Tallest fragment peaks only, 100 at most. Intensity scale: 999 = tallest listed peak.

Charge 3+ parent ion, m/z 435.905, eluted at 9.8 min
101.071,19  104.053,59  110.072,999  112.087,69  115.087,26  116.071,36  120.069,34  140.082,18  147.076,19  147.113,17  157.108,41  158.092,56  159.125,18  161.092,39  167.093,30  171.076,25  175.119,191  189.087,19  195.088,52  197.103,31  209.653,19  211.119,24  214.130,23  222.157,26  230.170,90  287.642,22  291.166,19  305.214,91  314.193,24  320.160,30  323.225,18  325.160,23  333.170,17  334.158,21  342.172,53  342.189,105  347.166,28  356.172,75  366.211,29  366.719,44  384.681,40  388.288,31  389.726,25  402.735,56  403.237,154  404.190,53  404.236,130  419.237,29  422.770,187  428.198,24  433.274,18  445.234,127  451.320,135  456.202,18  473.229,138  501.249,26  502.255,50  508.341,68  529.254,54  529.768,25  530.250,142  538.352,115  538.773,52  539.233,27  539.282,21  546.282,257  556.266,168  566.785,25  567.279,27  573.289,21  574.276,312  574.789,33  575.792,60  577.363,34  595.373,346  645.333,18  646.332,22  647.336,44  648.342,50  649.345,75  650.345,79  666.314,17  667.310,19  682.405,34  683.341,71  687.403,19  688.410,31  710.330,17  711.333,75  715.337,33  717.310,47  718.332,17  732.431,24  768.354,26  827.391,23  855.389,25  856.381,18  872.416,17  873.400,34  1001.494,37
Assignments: 451.32 y1 +K(+304.21) | 538.35 y2 +S | 595.37 y3 +G | 732.43 y4 +H | 366.72 y4^2 | 214.13 b2 +RG | 342.19 b3 +Q | 473.23 b4 +M | 574.28 b5 +T | 287.64 b5^2 | 711.33 b6 +H | 356.17 b6^2 | 768.35 b7 +G | 384.68 b7^2 | 855.39 b8 +S | 428.20 b8^2 | 577.36 y3-18 | 566.79 y8-17^2 | 197.10 b2-17 | 325.16 b3-17 | 456.20 b4-17 | 556.27 b5-18 | 347.17 b6-18^2 | 314.19 a3 | 445.23 a4 | 546.28 a5 | 683.34 a6 | 827.39 a8 | 167.09 int HG-28 | 195.09 int HG | 101.07 Q immonium | 104.05 M immonium | 110.07 H immonium | 112.09 R-17 immonium | 305.21 tag ion
Putative peptide: RGQMTHGSK(+304.21)
Estimated probability: 99%
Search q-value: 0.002; Observed mass: 1304.693 Da; Residues whose order the peaks leave open: R1-G2

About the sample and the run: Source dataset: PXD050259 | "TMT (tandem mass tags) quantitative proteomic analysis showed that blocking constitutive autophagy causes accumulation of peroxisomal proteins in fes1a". Material from Arabidopsis thaliana was analysed. The peptides come from proteins digested with trypsin. Data were collected with HCD fragmentation on Q Exactive HF.